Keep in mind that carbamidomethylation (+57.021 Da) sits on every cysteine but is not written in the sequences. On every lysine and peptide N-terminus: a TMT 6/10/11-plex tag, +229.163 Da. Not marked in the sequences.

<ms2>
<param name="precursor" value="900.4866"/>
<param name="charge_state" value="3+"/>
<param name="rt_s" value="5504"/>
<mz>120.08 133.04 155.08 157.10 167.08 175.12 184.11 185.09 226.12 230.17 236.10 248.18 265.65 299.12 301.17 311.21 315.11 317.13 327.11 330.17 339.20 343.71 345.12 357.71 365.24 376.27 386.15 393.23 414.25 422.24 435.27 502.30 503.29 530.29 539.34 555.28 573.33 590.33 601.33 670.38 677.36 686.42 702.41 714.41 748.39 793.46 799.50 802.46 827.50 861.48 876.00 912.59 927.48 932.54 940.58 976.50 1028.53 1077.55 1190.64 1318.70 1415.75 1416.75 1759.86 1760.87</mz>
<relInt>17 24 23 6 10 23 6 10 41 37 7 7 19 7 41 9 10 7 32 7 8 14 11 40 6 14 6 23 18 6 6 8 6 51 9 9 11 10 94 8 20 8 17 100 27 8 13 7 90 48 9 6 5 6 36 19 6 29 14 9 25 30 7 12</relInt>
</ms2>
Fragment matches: 175.12 (y1 +R); 503.29 (y5); 590.33 (y6 +S); 677.36 (y7 +S); 748.39 (y8 +A); 861.48 (y9 +L); 976.50 (y10 +D); 1077.55 (y11 +T); 1190.64 (y12 +L); 1318.70 (y14 +GA); 1415.75 (y15 +P); 1759.86 (y18 +PSC); 393.23 (b1 +Y); 530.29 (b2 +H); 265.65 (b2++); 601.33 (b3 +A); 301.17 (b3++); 714.41 (b4 +L); 357.71 (b4++); 827.50 (b5 +L); 414.25 (b5++); 940.58 (b6 +I); 422.24 (y9-H2O++); 365.24 (a1); 502.30 (a2); 573.33 (a3); 686.42 (a4); 799.50 (a5); 912.59 (a6); 155.08 (internal PG); 157.10 (internal PS-CO); 167.08 (internal PS-H2O); 185.09 (internal PS); 226.12 (internal PGA); 315.11 (internal CPG); 327.11 (internal PSC-H2O); 330.17 (internal LTD); 339.20 (internal PGAL); 345.12 (internal PSC); 386.15 (internal CPGA); 435.27 (internal HALL); 555.28 (internal PGALTD); 133.04 (imm. C(cam)); 230.17 (cleaved tag); 1416.75 (y15 isotope); 1760.87 (y18 isotope)
Shortlist:
1. YHALLIPSCPGALTDLASSGSLAR: 99%
Elemental formula: C116[13C]4H196N31[15N]O36S | Monoisotopic mass: 2698.4315 Da | Precursor error: +2.4 ppm | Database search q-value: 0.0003 | From protein: Glutamine amidotransferase-like class 1 domain-containing protein 1 (Gatd1, Q8BFQ8) | Organism: Mus musculus

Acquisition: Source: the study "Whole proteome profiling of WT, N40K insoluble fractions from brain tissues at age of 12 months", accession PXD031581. organism=Mus musculus. Sample details: run type: fraction series; material: hippocampus; time: 12 months of age; extract: RIPA-insoluble fraction (8 M urea, 2% SDS); tmt mix: wild type and N40K transgenic; fraction: 29. The enzyme used for digestion was trypsin. Recorded with HCD fragmentation (instrument: Q Exactive HF).